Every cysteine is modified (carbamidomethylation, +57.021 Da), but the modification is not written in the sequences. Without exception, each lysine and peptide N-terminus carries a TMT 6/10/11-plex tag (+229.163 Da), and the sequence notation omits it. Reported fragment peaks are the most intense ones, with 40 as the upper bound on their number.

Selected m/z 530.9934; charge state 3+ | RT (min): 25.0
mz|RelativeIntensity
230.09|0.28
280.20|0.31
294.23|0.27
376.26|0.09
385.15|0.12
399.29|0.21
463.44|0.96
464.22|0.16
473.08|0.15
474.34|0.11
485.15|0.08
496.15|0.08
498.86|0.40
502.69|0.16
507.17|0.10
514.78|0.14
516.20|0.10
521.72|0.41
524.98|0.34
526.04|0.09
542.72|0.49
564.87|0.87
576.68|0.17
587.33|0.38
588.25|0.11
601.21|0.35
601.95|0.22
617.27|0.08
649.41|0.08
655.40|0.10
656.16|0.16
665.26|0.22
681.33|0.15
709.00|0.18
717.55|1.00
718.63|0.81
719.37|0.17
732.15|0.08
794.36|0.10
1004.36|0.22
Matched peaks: y1 +K (376.26), y4 +SDS (665.26), y5 +E (794.36), y7 +PI (1004.36), y7++ (502.69), b1 +K (587.33), b1++ (294.23), b3++ +PI (399.29), b5++ +ES (507.17), b6++ +D (564.87), y2 or b4++ (463.44), parent-H2O+++ (524.98), b1 iso1 (588.25)
Best match: KPIESDSK (99%)
Modified residues: only the fixed ones
Elemental formula: C62[13C]12H126N13[15N]3O21
Calculated monoisotopic mass: 1589.9597 Da
Explained intensity: 38%
Bond coverage: 6 of 7
Source protein: Four and a half LIM domains protein 5 (FHL5, Q5TD97)
Location: 46-53
Taxon: Homo sapiens

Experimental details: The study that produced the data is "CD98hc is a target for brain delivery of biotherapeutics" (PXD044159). The biological source of the sample is Homo sapiens. enzyme=trypsin. Peptides were fragmented with CID and the spectra were recorded on Orbitrap Fusion. Fragment tolerance: 0.5 m/z.